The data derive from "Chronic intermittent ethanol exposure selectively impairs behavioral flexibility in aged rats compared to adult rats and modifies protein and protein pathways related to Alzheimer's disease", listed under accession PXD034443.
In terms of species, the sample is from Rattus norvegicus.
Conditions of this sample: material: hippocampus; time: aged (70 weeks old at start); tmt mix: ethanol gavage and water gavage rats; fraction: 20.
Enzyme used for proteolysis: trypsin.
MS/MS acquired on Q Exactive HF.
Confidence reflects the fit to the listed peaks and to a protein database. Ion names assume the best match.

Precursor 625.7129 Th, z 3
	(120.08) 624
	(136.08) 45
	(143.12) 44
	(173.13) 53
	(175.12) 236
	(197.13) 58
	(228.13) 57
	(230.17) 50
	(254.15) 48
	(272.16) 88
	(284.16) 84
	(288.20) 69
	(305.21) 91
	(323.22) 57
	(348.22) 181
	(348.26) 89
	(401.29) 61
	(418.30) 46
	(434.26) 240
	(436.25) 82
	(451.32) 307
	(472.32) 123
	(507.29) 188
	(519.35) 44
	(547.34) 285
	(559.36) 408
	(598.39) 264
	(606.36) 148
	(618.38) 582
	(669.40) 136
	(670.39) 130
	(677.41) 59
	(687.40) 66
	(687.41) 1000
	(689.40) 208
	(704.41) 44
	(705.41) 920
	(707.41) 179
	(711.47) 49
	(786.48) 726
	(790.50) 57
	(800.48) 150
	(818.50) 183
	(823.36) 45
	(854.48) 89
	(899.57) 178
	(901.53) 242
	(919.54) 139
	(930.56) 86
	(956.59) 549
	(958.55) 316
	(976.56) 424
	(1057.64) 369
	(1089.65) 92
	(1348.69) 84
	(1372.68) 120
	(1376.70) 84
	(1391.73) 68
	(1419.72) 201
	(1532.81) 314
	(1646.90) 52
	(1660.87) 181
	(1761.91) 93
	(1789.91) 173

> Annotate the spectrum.
175.12 (y1); 228.13 (int(VQ)); 254.15 (int(IAS-H2O)); 272.16 (int(IAS)); 288.20 (y2); 305.21 (cleaved tag); 401.29 (y3); 434.26 (b1); 472.32 (y4); 519.35 (a2); 547.34 (b2); 559.36 (y5); 618.38 (b3); 669.40 (y6-H2O); 670.39 (y6-NH3); 677.41 (a4); 687.40 (b4-H2O); 687.41 (y6); 705.41 (b4); 786.48 (y7); 790.50 (a5); 800.48 (b5-H2O); 818.50 (b5); 899.57 (y8); 901.53 (b6-H2O); 919.54 (b6); 956.59 (y9); 958.55 (b7-H2O); 976.56 (b7); 1057.64 (y10); 1089.65 (b8)

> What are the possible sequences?
1. (tmtpro)-Q(deam)IASLTGLVQSALLR, 99%

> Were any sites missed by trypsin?
Missed cleavages: none.

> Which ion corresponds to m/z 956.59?
The identity of the m/z 956.59 peak is y9: the last 9 residues (GLVQSALLR), charge 1+.